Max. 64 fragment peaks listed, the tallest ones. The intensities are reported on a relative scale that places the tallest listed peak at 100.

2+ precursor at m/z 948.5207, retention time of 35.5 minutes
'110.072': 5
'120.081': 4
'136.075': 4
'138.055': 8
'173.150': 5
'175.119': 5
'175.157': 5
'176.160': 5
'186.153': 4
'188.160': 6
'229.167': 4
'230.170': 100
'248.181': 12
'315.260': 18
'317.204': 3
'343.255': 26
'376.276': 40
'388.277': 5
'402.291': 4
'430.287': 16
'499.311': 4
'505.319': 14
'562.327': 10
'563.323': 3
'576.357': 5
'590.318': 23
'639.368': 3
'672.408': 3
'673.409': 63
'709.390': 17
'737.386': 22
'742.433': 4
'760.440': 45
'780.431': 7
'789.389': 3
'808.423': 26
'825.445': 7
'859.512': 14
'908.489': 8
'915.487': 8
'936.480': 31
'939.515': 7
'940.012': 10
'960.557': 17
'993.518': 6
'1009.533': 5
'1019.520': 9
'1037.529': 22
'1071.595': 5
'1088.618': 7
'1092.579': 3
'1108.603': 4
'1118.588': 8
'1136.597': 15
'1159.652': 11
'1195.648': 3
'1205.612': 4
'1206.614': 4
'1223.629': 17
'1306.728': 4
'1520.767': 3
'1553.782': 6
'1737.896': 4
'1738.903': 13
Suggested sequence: (tmt)-LSC(cam)FAQTVSPAEK(tmt) (prob. 0.99)
Modified residues: a TMT 6/10/11-plex tag on the N-terminus, carbamidomethylation on C3 and a TMT 6/10/11-plex tag on K13 | Elemental formula: C78[13C]8H140N18[15N]2O25S | Precursor mass error: +2.1 ppm | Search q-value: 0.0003 | Protein: Fascin (FSCN1, Q16658) | Position in protein: 119-131 | Species: Homo sapiens | Order not fixed by the main ion series: none
Identified fragments: y1 at 376.28 | y2 at 505.32 | y3 at 576.36 | y4 at 673.41 | y5 at 760.44 | y6 at 859.51 | y7 at 960.56 | y8 at 1088.62 | y9 at 1159.65 | y10 at 1306.73 | y12 at 1553.78 | b1 at 343.26 | b2 at 430.29 | b3 at 590.32 | b4 at 737.39 | b5 at 808.42 | b6 at 936.48 | b7 at 1037.53 | b8 at 1136.60 | b9 at 1223.63 | b12 at 1520.77 | y5-H2O at 742.43 | y8-NH3 at 1071.60 | b7-H2O at 1019.52 | b8-H2O at 1118.59 | b9-H2O at 1205.61 | b9-NH3 at 1206.61 | a1 at 315.26 | a2 at 402.29 | a3 at 562.33 | a4 at 709.39 | a5 at 780.43 | a6 at 908.49 | a7 at 1009.53 | a8 at 1108.60 | prec-H2O(2+) at 939.52 | prec-NH3(2+) at 940.01 | Imm-F at 120.08 | cleaved tag at 230.17

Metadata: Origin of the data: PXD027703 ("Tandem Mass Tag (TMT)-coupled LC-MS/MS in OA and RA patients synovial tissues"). Biological source: Homo sapiens. enzyme=trypsin. The instrument was Q Exactive, and the fragmentation method was HCD.